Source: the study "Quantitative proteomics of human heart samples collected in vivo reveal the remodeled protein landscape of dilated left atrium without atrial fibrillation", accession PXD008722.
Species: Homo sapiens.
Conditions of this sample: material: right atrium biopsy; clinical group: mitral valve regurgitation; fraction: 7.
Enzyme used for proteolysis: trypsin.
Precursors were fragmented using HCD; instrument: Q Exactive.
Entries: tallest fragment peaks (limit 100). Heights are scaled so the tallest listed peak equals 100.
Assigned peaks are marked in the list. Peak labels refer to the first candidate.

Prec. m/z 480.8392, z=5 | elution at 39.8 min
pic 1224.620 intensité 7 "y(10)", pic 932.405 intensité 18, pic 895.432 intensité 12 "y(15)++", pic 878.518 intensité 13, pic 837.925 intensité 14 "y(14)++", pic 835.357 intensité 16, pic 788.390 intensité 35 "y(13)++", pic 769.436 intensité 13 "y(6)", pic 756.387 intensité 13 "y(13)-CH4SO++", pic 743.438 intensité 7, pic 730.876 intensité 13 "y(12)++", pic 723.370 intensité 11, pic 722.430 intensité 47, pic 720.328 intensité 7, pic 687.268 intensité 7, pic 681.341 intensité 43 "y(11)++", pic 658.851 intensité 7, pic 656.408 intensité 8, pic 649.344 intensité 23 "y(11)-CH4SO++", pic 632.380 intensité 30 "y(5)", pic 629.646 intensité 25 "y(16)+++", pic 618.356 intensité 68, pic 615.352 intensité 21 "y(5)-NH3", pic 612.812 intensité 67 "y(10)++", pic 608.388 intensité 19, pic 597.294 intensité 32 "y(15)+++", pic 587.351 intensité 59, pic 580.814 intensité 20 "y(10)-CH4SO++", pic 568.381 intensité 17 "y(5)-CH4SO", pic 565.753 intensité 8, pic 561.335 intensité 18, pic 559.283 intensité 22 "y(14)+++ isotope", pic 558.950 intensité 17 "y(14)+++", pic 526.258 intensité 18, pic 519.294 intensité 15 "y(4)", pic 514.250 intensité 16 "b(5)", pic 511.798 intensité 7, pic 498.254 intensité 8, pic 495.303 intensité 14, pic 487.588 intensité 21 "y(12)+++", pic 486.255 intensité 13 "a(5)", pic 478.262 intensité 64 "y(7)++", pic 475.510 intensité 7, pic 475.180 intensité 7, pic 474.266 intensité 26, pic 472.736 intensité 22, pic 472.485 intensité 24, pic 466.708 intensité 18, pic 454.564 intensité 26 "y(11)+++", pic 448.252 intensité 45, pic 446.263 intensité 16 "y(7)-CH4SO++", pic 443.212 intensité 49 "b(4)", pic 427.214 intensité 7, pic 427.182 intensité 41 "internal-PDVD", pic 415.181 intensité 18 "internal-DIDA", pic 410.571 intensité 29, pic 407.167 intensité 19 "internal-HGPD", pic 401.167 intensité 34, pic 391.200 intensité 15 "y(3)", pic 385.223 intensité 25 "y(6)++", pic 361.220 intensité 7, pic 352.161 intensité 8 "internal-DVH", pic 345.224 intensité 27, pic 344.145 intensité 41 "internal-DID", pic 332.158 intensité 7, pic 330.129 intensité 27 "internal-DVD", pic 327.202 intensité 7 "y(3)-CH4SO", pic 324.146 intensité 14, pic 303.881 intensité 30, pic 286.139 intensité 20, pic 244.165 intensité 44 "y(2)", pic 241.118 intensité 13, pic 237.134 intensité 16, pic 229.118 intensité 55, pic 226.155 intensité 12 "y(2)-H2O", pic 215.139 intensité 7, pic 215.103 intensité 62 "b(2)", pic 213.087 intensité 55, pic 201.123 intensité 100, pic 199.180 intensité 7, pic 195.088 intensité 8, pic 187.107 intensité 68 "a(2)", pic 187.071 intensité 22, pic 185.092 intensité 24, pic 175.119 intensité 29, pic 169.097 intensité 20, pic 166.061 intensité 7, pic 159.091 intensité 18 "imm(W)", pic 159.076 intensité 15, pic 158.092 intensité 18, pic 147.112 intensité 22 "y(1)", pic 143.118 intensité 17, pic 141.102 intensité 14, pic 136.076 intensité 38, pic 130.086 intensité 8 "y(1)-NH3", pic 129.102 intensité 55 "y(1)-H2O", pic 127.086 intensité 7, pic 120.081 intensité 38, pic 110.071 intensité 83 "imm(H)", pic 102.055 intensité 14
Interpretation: VDIDAPDVDVHGPDWHLKM[Oxidation]PK
Assignment confidence: confident
Mods: oxidation on M19; Chemical formula: C107H162N28O33S; Mass error: +0.7 ppm; Share of listed intensity explained: 50%; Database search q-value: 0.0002; Taxon: Homo sapiens; Measured neutral mass: 2399.160 Da